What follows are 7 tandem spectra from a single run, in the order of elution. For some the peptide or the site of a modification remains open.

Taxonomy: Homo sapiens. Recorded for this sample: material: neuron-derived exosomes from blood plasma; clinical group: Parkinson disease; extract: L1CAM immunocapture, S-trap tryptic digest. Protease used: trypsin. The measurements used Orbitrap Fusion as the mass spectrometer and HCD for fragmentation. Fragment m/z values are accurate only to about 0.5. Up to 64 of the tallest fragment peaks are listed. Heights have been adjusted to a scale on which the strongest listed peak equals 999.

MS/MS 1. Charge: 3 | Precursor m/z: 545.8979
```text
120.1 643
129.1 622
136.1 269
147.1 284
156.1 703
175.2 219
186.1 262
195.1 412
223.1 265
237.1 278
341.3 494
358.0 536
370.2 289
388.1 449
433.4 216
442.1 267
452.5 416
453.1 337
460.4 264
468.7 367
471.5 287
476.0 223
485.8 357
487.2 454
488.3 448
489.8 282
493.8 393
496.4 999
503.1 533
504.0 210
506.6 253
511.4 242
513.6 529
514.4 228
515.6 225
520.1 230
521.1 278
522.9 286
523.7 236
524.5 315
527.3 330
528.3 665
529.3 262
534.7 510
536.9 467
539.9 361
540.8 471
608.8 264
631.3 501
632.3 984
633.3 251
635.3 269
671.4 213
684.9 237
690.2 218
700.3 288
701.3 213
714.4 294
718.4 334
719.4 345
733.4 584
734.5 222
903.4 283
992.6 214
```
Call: GHYESGSGQTSGFGQH, probability 99%
Cleavages seen: 9 of 15
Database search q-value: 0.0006
Protein: Hornerin (HRNR, Q86YZ3)
Explained peaks:
```text
120.1 643 immonium F
129.1 622 unknown
136.1 269 immonium Y
147.1 284 unknown
156.1 703 y1
175.2 219 unknown
186.1 262 unknown
195.1 412 b2
223.1 265 unknown
237.1 278 unknown
341.3 494 y3
358.0 536 unknown
370.2 289 unknown
388.1 449 b8²⁺
433.4 216 unknown
442.1 267 unknown
452.5 416 b9²⁺
453.1 337 unknown
460.4 264 unknown
468.7 367 unknown
471.5 287 unknown
476.0 223 unknown
485.8 357 unknown
487.2 454 b4
488.3 448 unknown
489.8 282 unknown
493.8 393 unknown
496.4 999 unknown
503.1 533 y10²⁺ or b10²⁺
504.0 210 unknown
506.6 253 unknown
511.4 242 unknown
513.6 529 unknown
514.4 228 unknown
515.6 225 unknown
520.1 230 unknown
521.1 278 unknown
522.9 286 y11-H2O²⁺
523.7 236 unknown
524.5 315 unknown
527.3 330 y5-H2O or y15³⁺
528.3 665 unknown
529.3 262 unknown
534.7 510 unknown
536.9 467 unknown
539.9 361 prec-H2O³⁺
540.8 471 unknown
608.8 264 unknown
631.3 501 b6
632.3 984 y6
633.3 251 y6+i
635.3 269 unknown
671.4 213 unknown
684.9 237 unknown
690.2 218 unknown
700.3 288 b7-H2O
701.3 213 unknown
714.4 294 unknown
718.4 334 b7
719.4 345 unknown
733.4 584 y7
734.5 222 y7+i
903.4 283 b9
992.6 214 unknown
```

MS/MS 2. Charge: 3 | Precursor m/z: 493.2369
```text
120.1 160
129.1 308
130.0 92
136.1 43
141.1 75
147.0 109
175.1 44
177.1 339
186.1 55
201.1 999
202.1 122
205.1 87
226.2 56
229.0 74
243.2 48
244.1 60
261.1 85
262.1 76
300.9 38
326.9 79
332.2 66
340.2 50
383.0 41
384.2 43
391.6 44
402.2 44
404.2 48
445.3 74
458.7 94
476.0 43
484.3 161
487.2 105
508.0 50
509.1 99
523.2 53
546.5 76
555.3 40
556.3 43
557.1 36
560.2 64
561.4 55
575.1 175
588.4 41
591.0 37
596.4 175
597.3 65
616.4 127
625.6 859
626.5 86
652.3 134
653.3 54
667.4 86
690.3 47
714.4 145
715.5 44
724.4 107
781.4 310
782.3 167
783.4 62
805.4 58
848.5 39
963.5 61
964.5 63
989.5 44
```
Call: DITGKDC[+57.0215]QDIANK, probability 99%
Cleavages seen: 9 of 12
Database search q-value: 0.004
Protein: Fibrinogen gamma chain (FGG, P02679)
Explained peaks:
```text
120.1 160 unknown
129.1 308 y1-H2O
130.0 92 unknown
136.1 43 unknown
141.1 75 unknown
147.0 109 y1
175.1 44 unknown
177.1 339 unknown
186.1 55 unknown
201.1 999 a2
202.1 122 unknown
205.1 87 unknown
226.2 56 unknown
229.0 74 b2
243.2 48 y2-H2O
244.1 60 y2-NH3
261.1 85 y2
262.1 76 unknown
300.9 38 unknown
326.9 79 unknown
332.2 66 y3
340.2 50 unknown
383.0 41 unknown
384.2 43 unknown
391.6 44 unknown
402.2 44 unknown
404.2 48 unknown
445.3 74 y4
458.7 94 unknown
476.0 43 unknown
484.3 161 unknown
487.2 105 unknown
508.0 50 unknown
509.1 99 unknown
523.2 53 unknown
546.5 76 y9²⁺
555.3 40 unknown
556.3 43 unknown
557.1 36 unknown
560.2 64 unknown
561.4 55 unknown
575.1 175 y10²⁺
588.4 41 unknown
591.0 37 unknown
596.4 175 unknown
597.3 65 unknown
616.4 127 y11-H2O²⁺
625.6 859 y11²⁺
626.5 86 unknown
652.3 134 unknown
653.3 54 unknown
667.4 86 unknown
690.3 47 unknown
714.4 145 unknown
715.5 44 unknown
724.4 107 unknown
781.4 310 unknown
782.3 167 unknown
783.4 62 unknown
805.4 58 unknown
848.5 39 y7
963.5 61 y8
964.5 63 unknown
989.5 44 unknown
```

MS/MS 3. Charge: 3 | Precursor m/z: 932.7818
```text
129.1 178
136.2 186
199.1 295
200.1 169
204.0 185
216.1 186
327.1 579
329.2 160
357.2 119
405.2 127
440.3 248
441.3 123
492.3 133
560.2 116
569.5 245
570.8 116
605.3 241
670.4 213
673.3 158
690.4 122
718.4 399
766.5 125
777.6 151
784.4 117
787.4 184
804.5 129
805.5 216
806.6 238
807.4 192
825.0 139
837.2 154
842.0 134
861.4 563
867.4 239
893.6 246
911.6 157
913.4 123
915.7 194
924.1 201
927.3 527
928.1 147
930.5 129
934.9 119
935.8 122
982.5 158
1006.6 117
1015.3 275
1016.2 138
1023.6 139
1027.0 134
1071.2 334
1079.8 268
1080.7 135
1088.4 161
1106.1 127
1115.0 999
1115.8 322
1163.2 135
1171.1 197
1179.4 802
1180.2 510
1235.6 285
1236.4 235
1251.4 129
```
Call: [+27.9949]-VAQLEAQC[+57.0215]QEPC[+57.0215]KDTVQIHDITGK, probability 35%
Explained peaks:
```text
129.1 178 y1-H2O
136.2 186 unknown
199.1 295 b2
200.1 169 unknown
204.0 185 y2
216.1 186 unknown
327.1 579 b3
329.2 160 unknown
357.2 119 unknown
405.2 127 unknown
440.3 248 b4
441.3 123 unknown
492.3 133 unknown
560.2 116 unknown
569.5 245 b5
570.8 116 unknown
605.3 241 unknown
670.4 213 y6
673.3 158 unknown
690.4 122 unknown
718.4 399 unknown
766.5 125 unknown
777.6 151 unknown
784.4 117 unknown
787.4 184 unknown
804.5 129 unknown
805.5 216 unknown
806.6 238 y14²⁺
807.4 192 unknown
825.0 139 unknown
837.2 154 unknown
842.0 134 unknown
861.4 563 unknown
867.4 239 unknown
893.6 246 unknown
911.6 157 y8
913.4 123 unknown
915.7 194 unknown
924.1 201 unknown
927.3 527 unknown
928.1 147 unknown
930.5 129 unknown
934.9 119 unknown
935.8 122 unknown
982.5 158 unknown
1006.6 117 unknown
1015.3 275 y17²⁺
1016.2 138 unknown
1023.6 139 unknown
1027.0 134 unknown
1071.2 334 unknown
1079.8 268 unknown
1080.7 135 unknown
1088.4 161 unknown
1106.1 127 unknown
1115.0 999 y19²⁺
1115.8 322 unknown
1163.2 135 unknown
1171.1 197 unknown
1179.4 802 y20²⁺
1180.2 510 unknown
1235.6 285 y21²⁺
1236.4 235 unknown
1251.4 129 unknown
```

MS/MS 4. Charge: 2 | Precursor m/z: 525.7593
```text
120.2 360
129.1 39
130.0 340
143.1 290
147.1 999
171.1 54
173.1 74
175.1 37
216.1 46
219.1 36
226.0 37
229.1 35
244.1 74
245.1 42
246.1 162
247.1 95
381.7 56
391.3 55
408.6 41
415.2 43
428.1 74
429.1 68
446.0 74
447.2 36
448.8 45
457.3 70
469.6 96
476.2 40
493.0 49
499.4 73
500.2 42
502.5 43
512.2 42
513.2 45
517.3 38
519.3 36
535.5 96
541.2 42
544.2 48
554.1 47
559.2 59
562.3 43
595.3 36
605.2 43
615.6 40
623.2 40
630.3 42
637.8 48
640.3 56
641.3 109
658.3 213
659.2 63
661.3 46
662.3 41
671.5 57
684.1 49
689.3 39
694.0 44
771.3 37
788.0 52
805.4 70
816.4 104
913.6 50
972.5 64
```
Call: NEDSLVFVQ, probability 99%
Cleavages seen: 5 of 8
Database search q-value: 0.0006
Protein: Alpha-2-macroglobulin (A2M, P01023)
Explained peaks:
```text
120.2 360 immonium F
129.1 39 y1-H2O
130.0 340 y1-NH3
143.1 290 unknown
147.1 999 y1
171.1 54 unknown
173.1 74 unknown
175.1 37 unknown
216.1 46 a2
219.1 36 unknown
226.0 37 b2-H2O
229.1 35 y2-NH3
244.1 74 b2
245.1 42 unknown
246.1 162 y2
247.1 95 unknown
381.7 56 unknown
391.3 55 unknown
408.6 41 unknown
415.2 43 unknown
428.1 74 b4-H2O
429.1 68 unknown
446.0 74 unknown
447.2 36 unknown
448.8 45 unknown
457.3 70 unknown
469.6 96 unknown
476.2 40 unknown
493.0 49 unknown
499.4 73 unknown
500.2 42 unknown
502.5 43 unknown
512.2 42 unknown
513.2 45 unknown
517.3 38 unknown
519.3 36 unknown
535.5 96 unknown
541.2 42 b5-H2O
544.2 48 unknown
554.1 47 unknown
559.2 59 b5
562.3 43 unknown
595.3 36 unknown
605.2 43 unknown
615.6 40 unknown
623.2 40 unknown
630.3 42 a6
637.8 48 unknown
640.3 56 b6-H2O
641.3 109 b6-NH3
658.3 213 b6
659.2 63 b6+i
661.3 46 unknown
662.3 41 unknown
671.5 57 unknown
684.1 49 unknown
689.3 39 unknown
694.0 44 unknown
771.3 37 unknown
788.0 52 unknown
805.4 70 b7
816.4 104 unknown
913.6 50 unknown
972.5 64 unknown
```

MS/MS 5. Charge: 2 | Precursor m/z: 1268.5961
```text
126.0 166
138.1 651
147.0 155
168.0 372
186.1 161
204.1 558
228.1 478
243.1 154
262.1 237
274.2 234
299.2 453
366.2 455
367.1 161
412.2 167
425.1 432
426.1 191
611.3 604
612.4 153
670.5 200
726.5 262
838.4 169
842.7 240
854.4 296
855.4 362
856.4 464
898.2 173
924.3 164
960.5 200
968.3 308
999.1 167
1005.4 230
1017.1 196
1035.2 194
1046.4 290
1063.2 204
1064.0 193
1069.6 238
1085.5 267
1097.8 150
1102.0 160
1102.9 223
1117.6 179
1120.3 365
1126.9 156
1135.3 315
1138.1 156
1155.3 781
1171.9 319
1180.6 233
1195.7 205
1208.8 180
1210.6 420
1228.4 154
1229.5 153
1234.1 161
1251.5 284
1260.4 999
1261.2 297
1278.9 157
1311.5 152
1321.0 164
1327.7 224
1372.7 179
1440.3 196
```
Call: VQALEEAN[+0.9840]NDLENKIQDWYDK, probability 45%; VQALEEANNDLENKIQ[+0.9840]DWYDK, probability 40%; VQALEEANNDLEN[+0.9840]KIQDWYDK, probability 5%; VQALEEANN[+0.9840]DLENKIQDWYDK, probability 5%
Protein: Keratin, type I cytoskeletal 9 (KRT9, P35527)
Explained peaks, assuming the first:
```text
126.0 166 unknown
138.1 651 unknown
147.0 155 y1
168.0 372 unknown
186.1 161 unknown
204.1 558 unknown
228.1 478 b2
243.1 154 unknown
262.1 237 y2
274.2 234 unknown
299.2 453 b3
366.2 455 unknown
367.1 161 unknown
412.2 167 b4
425.1 432 y3
426.1 191 unknown
611.3 604 y4
612.4 153 y4+i
670.5 200 b6
726.5 262 y11²⁺ or y5
838.4 169 b8-H2O
842.7 240 unknown
854.4 296 y6
855.4 362 unknown
856.4 464 b8
898.2 173 unknown
924.3 164 unknown
960.5 200 unknown
968.3 308 unknown
999.1 167 unknown
1005.4 230 unknown
1017.1 196 unknown
1035.2 194 unknown
1046.4 290 unknown
1063.2 204 y17²⁺
1064.0 193 unknown
1069.6 238 unknown
1085.5 267 b10
1097.8 150 unknown
1102.0 160 unknown
1102.9 223 unknown
1117.6 179 unknown
1120.3 365 unknown
1126.9 156 unknown
1135.3 315 unknown
1138.1 156 b19²⁺
1155.3 781 y19²⁺
1171.9 319 unknown
1180.6 233 b11-H2O
1195.7 205 b20²⁺
1208.8 180 unknown
1210.6 420 unknown
1228.4 154 unknown
1229.5 153 unknown
1234.1 161 unknown
1251.5 284 unknown
1260.4 999 unknown
1261.2 297 unknown
1278.9 157 unknown
1311.5 152 unknown
1321.0 164 unknown
1327.7 224 b12
1372.7 179 unknown
1440.3 196 unknown
```

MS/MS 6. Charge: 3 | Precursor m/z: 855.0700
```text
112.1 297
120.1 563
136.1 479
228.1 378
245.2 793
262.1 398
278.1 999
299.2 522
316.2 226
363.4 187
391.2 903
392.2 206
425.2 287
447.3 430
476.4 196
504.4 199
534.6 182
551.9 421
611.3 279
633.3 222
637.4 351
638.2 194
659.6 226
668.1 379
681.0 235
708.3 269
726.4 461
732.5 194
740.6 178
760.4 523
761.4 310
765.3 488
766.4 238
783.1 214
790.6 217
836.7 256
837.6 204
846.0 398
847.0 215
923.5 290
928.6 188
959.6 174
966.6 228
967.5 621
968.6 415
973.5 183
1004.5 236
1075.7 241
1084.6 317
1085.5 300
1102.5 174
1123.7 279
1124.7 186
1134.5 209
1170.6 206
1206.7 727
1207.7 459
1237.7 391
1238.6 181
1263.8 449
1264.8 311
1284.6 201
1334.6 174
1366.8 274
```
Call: VQALEEANNDLENK[+27.9949]IQDWYDK, probability 90%
Cleavages seen: 10 of 20
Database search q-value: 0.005
Protein: Keratin, type I cytoskeletal 9 (KRT9, P35527)
Explained peaks:
```text
112.1 297 unknown
120.1 563 unknown
136.1 479 immonium Y
228.1 378 b2
245.2 793 y2-NH3
262.1 398 y2
278.1 999 unknown
299.2 522 b3
316.2 226 unknown
363.4 187 unknown
391.2 903 unknown
392.2 206 unknown
425.2 287 y3
447.3 430 unknown
476.4 196 unknown
504.4 199 unknown
534.6 182 unknown
551.9 421 unknown
611.3 279 y4
633.3 222 unknown
637.4 351 unknown
638.2 194 unknown
659.6 226 unknown
668.1 379 unknown
681.0 235 unknown
708.3 269 y5-H2O
726.4 461 y5
732.5 194 unknown
740.6 178 y11²⁺
760.4 523 unknown
761.4 310 unknown
765.3 488 unknown
766.4 238 unknown
783.1 214 unknown
790.6 217 unknown
836.7 256 unknown
837.6 204 unknown
846.0 398 unknown
847.0 215 unknown
923.5 290 unknown
928.6 188 unknown
959.6 174 unknown
966.6 228 unknown
967.5 621 y7
968.6 415 y7+i
973.5 183 unknown
1004.5 236 unknown
1075.7 241 unknown
1084.6 317 b10
1085.5 300 unknown
1102.5 174 unknown
1123.7 279 y8
1124.7 186 y8+i
1134.5 209 unknown
1170.6 206 unknown
1206.7 727 unknown
1207.7 459 unknown
1237.7 391 y9
1238.6 181 y9+i
1263.8 449 unknown
1264.8 311 unknown
1284.6 201 unknown
1334.6 174 unknown
1366.8 274 unknown
```

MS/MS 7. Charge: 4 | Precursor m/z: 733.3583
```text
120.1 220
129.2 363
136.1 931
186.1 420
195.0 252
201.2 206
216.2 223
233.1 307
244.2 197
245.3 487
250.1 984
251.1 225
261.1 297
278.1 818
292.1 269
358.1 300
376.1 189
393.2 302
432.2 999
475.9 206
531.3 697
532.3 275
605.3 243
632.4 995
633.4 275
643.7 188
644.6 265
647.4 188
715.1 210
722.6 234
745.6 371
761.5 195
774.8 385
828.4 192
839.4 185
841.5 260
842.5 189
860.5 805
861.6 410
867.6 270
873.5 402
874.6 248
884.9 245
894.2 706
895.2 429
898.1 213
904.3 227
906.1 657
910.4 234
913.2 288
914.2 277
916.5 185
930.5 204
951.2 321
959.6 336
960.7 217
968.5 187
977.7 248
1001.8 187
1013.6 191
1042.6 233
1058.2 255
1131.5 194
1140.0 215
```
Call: NYS[+27.9949]PYYNTIDDLKDQIVDLTVGNNK, probability 85%; [+27.9949]-NYSPYYNTIDDLKDQIVDLTVGNNK, probability 5%
Cleavages seen: 12 of 24
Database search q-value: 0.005
Protein: Keratin, type I cytoskeletal 9 (KRT9, P35527)
Explained peaks, assuming the first:
```text
120.1 220 unknown
129.2 363 y1-H2O
136.1 931 immonium Y
186.1 420 unknown
195.0 252 unknown
201.2 206 unknown
216.2 223 unknown
233.1 307 unknown
244.2 197 y2-NH3
245.3 487 unknown
250.1 984 a2
251.1 225 unknown
261.1 297 b2-NH3 or y2
278.1 818 b2
292.1 269 unknown
358.1 300 unknown
376.1 189 unknown
393.2 302 b3
432.2 999 y4
475.9 206 unknown
531.3 697 y5
532.3 275 y5+i
605.3 243 unknown
632.4 995 y6
633.4 275 y6+i
643.7 188 unknown
644.6 265 unknown
647.4 188 unknown
715.1 210 unknown
722.6 234 y13²⁺
745.6 371 y7
761.5 195 unknown
774.8 385 unknown
828.4 192 unknown
839.4 185 unknown
841.5 260 unknown
842.5 189 unknown
860.5 805 y8
861.6 410 y8+i
867.6 270 unknown
873.5 402 unknown
874.6 248 unknown
884.9 245 unknown
894.2 706 y16²⁺
895.2 429 unknown
898.1 213 unknown
904.3 227 unknown
906.1 657 unknown
910.4 234 unknown
913.2 288 unknown
914.2 277 unknown
916.5 185 unknown
930.5 204 unknown
951.2 321 unknown
959.6 336 y9
960.7 217 y9+i
968.5 187 unknown
977.7 248 b16-H2O²⁺
1001.8 187 unknown
1013.6 191 unknown
1042.6 233 unknown
1058.2 255 y19²⁺
1131.5 194 unknown
1140.0 215 y20²⁺
```